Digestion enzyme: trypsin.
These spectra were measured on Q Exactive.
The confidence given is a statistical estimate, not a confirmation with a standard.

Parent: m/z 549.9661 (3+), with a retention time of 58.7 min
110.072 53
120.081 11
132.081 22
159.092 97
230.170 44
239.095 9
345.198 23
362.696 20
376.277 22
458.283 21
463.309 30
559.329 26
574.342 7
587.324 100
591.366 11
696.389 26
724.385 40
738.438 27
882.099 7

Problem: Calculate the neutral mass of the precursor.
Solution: 1646.876 Da, calculated as (m/z − 1.00728) × 3.

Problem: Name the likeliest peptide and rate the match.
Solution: (+229.16)-DLEHWFQSK(+229.16) (0.99)

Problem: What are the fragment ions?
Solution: b3 (587.324), immonium W (159.092), immonium H (110.072), tag ion (230.170), b4 (724.385), y2 (463.309), y4 (738.438), a4 (696.389), a3 (559.329), b1 (345.198), y1 (376.277), b2 (458.283), b4^2 (362.696), y3 (591.366), immonium F (120.081), y3-NH3 (574.342)

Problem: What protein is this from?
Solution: Keratin 91 (krt91, Q6DHB6), residues 289 to 297.